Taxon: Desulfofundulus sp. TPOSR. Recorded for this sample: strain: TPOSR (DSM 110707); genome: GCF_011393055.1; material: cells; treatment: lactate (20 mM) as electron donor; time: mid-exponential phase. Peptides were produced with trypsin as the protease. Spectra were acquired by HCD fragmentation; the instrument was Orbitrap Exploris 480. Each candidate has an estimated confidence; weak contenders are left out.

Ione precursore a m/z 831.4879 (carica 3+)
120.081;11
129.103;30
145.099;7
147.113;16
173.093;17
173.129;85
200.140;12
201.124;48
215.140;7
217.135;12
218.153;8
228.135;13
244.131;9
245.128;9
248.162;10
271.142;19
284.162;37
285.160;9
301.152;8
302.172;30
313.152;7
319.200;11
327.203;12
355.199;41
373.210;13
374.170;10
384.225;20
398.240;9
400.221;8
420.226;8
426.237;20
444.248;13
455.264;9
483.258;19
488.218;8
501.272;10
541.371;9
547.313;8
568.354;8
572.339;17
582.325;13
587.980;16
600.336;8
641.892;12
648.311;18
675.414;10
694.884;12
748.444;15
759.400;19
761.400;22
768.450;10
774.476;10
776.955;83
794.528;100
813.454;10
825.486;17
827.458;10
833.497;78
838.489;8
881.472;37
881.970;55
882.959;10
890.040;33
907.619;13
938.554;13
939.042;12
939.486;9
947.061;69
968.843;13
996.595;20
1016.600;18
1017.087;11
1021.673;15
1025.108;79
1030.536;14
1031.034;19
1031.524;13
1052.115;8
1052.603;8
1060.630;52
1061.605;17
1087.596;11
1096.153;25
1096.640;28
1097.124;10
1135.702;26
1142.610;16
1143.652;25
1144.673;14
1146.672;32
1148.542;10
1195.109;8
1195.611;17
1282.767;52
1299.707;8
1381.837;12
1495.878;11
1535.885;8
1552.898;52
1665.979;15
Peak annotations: y1+ +K (147.113); y2+ +A (218.153); y5+ +PLL (541.371); y7+ +PR (794.528); y8+ +I (907.619); y10+ +NN (1135.702); y10++ (568.354); y11+ +F (1282.767); y11++ (641.892); y12+ +V (1381.837); y13+ +N (1495.878); y13++ (748.444); y14+ +G (1552.898); y14++ (776.955); y15+ +L (1665.979); y15++ (833.497); y16++ +L (890.040); y17++ +N (947.061); y18++ +V (996.595); y19++ +G (1025.108); y20++ +A (1060.630); y21++ +A (1096.153); y22++ +T (1146.672); b2+ +SL (201.124); b3+ +T (302.172); b4+ +A (373.210); b5+ +A (444.248); b6+ +G (501.272); b7+ +V (600.336); b9+ +NL (827.458); y1-H2O+ (129.103); y2-H2O+ (200.140); y14-NH3+ (1535.885); y14-NH3++ (768.450); y17-NH3++ (938.554); y19-NH3++ (1016.600); y20-NH3++ (1052.115); b3-H2O+ (284.162); b4-H2O+ (355.199); b5-H2O+ (426.237); b6-H2O+ (483.258); b7-H2O+ (582.325); a2+ (173.129); a7+ (572.339); precursor-H2O+++ (825.486); TA-CO internal (145.099); TA internal (173.093); LT internal (215.140); NL internal (228.135); TAA internal (244.131); GVN internal (271.142); LGN internal (285.160); TAAG internal (301.152); VNL internal (327.203); GVNL internal (384.225); NLLG internal (398.240); imm. F (120.081)
Peptide: SLTAAGVNLLGNVFNNIPRPLLAK - 99%
PTMs: none; Chemical formula: C113H190N32O31; Precursor mass error: +5.8 ppm; Protein match: DRTGG domain-containing protein (SAMN02745219_01242, A0A1M6EMC6); Residues: 154-177; Neutral mass: 2491.442 Da
Likely also present: KFGSPMITNDGVTIAREIELTDPFENMGAQLVKEVATK, 5+, precursor 830.83. Ions: y2+ (248.162); y3+ (319.200); b4+ (420.226); y5+ (547.313); b7+ (761.400); y7+ (774.476); b11+ (1148.542)